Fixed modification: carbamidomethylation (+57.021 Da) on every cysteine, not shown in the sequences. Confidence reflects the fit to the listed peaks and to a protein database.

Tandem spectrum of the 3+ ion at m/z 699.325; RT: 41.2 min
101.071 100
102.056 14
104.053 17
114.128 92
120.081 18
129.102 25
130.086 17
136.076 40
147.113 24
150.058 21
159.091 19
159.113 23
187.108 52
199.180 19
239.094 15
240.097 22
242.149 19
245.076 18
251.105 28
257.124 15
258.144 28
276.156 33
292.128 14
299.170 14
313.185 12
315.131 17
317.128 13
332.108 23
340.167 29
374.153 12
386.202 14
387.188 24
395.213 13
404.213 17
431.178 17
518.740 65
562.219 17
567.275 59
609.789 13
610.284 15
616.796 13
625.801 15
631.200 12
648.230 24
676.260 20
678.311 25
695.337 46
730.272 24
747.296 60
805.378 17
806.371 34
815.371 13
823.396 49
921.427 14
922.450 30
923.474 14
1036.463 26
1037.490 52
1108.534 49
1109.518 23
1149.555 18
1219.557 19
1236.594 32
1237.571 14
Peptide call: VSDEMNALQADVQQYQEK
How sure: 99%
Modified residues: none | Elemental formula: C87H138N24O34S | Intensity explained: 66% | Bond coverage: 14 of 17 | Neutral mass: 2094.953 Da
Peak assignments: {"imm(Q)": 101.071, "imm(E)": 102.056, "imm(M)": 104.053, "y(1)-H2O": 129.102, "y(1)-NH3": 130.086, "imm(Y)": 136.076, "y(1)": 147.113, "a(2)": 159.113, "b(2)": 187.108, "internal LQ": 242.149, "internal DE": 245.076, "internal QQ": 257.124, "y(2)-H2O": 258.144, "y(2)": 276.156, "internal QY": 292.128, "internal NAL": 299.170, "internal ALQ": 313.185, "internal QAD": 315.131, "internal MNA": 317.128, "internal SDE": 332.108, "y(3)-H2O": 386.202, "y(3)-NH3": 387.188, "y(3)": 404.213, "b(4)": 431.178, "b(5)": 562.219, "y(4)": 567.275, "y(10)-H2O++": 609.789, "y(10)-NH3++": 610.284, "b(6)": 676.260, "y(5)-NH3": 678.311, "y(5)": 695.337, "b(7)-NH3": 730.272, "b(7)": 747.296, "y(6)-H2O": 805.378, "y(6)-NH3": 806.371, "y(6)": 823.396, "y(8)": 1037.490, "y(9)": 1108.534, "y(10)-NH3": 1219.557, "y(10)": 1236.594}

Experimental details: Digested with trypsin. Which instrument and fragmentation? Q Exactive HF and HCD.